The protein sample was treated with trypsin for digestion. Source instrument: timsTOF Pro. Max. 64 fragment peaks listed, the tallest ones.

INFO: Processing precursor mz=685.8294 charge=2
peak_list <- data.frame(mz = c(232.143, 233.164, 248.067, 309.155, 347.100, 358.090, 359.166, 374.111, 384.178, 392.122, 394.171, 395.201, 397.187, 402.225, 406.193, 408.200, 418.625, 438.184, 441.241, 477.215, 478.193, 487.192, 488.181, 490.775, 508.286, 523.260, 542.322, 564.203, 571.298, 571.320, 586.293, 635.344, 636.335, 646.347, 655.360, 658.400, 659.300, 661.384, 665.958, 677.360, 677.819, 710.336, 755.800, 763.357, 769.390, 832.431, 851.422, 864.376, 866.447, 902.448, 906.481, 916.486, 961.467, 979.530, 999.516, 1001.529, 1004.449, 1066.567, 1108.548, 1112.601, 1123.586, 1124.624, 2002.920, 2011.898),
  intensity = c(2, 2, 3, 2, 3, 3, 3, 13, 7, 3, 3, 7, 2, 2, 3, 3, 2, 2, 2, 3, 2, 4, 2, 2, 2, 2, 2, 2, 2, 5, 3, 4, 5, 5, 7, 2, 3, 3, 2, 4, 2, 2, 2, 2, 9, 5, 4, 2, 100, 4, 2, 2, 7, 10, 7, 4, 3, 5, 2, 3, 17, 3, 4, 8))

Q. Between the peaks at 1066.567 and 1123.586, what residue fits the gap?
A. The interval measures 57.019 and matches glycine (G), residue mass 57.021.

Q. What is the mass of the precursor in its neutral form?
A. 1369.644 Da. Working: subtract the proton mass 1.00728 from the m/z, then multiply by 2.

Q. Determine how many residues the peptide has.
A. It has 12 residues.

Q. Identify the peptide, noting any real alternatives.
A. SC[Carbamidomethyl]GSLPNFLYGR
Estimated confidence: 99%

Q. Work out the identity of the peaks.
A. 232.143 [y2+] | 248.067 [b2+] | 374.111 [b4-H2O+] | 392.122 [b4+] | 395.201 [y3+] | 487.192 [b5-H2O+] | 508.286 [y4+] | 655.360 [y5+] | 769.390 [y6+] | 866.447 [y7+] | 979.530 [y8+] | 1066.567 [y9+] | 1123.586 [y10+]

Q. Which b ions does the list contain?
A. b2 and b4.

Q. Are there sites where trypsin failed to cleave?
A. None were missed.

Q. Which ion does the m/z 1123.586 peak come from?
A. The peak at m/z 1123.586 is the ion y10+, which here means the last 10 residues (GSLPNFLYGR), charge 1+.

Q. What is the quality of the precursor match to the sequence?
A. Taking 685.8297 as the calculated m/z, the error equals -0.5 ppm.